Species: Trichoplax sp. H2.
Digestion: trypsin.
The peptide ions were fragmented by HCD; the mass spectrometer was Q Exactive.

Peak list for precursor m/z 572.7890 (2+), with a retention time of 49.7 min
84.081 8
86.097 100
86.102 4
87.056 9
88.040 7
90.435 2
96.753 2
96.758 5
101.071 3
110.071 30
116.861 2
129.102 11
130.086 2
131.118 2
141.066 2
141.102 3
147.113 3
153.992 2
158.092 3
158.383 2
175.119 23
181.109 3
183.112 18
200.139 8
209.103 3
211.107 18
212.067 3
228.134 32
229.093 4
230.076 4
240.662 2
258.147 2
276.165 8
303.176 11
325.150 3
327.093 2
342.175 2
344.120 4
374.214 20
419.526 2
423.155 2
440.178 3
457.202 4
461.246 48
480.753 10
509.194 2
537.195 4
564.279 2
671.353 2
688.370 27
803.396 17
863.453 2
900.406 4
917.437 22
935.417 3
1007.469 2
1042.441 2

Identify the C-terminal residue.
It is arginine (R).

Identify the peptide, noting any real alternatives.
LNNDNLSAQR
Conf.: 99%
Lower-ranked matches: none

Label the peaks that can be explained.
mz,ion
86.097,imm L/I
87.056,imm N
88.040,imm D
101.071,imm Q
158.092,y1-NH3
175.119,y1
200.139,a2
211.107,b2-NH3
228.134,b2
229.093,NN internal
230.076,ND internal
303.176,y2
325.150,b3-NH3
342.175,b3
344.120,NND internal
374.214,y3
440.178,b4-NH3
457.202,b4
461.246,y4
564.279,p-NH3^2
671.353,y6-NH3
688.370,y6
803.396,y7
900.406,y8-NH3
917.437,y8

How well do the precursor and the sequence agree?
The expected m/z is 572.7889, making the error +0.2 ppm.

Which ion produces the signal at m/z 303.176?
The peak at m/z 303.176 belongs to y2, i.e. the last 2 residues (QR), charge 1+.

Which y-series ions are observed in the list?
y1, y2, y3, y4, y6, y7 and y8.